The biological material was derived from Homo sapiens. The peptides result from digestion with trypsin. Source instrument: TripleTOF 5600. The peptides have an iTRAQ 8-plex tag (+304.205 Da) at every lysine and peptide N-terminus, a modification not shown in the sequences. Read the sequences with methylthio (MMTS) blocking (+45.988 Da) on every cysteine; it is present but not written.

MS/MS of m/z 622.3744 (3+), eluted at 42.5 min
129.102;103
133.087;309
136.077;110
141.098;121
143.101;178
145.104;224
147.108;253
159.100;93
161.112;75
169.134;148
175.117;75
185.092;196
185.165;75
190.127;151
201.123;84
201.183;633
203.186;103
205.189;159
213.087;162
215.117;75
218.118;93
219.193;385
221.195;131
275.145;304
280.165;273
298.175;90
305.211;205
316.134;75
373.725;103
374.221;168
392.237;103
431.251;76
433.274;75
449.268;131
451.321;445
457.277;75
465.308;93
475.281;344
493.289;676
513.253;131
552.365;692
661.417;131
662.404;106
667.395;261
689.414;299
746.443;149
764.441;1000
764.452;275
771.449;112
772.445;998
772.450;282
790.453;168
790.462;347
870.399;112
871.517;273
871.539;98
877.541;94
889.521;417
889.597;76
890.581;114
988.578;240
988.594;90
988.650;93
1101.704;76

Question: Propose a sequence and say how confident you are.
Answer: {"STPVTVVLPDTK": "high, 99%"}

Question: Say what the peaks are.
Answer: 451.321: y1, 552.365: y2, 667.395: y3, 764.441: y4, 877.541: y5, 493.289: b2, 689.414: b4, 790.462: b5, 889.521: b6, 988.594: b7, 1101.704: b8, 746.443: y4-H2O, 373.725: y4-H2O++, 475.281: b2-H2O, 772.450: b5-H2O, 871.517: b6-H2O, 661.417: a4, 185.092: PD-CO internal, 201.123: VT internal, 213.087: PD internal, 280.165: TPV-H2O internal, 298.175: TPV internal, 305.211: cleaved tag

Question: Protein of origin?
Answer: 116 kDa U5 small nuclear ribonucleoprotein component (EFTUD2, Q15029), residues 183 to 194.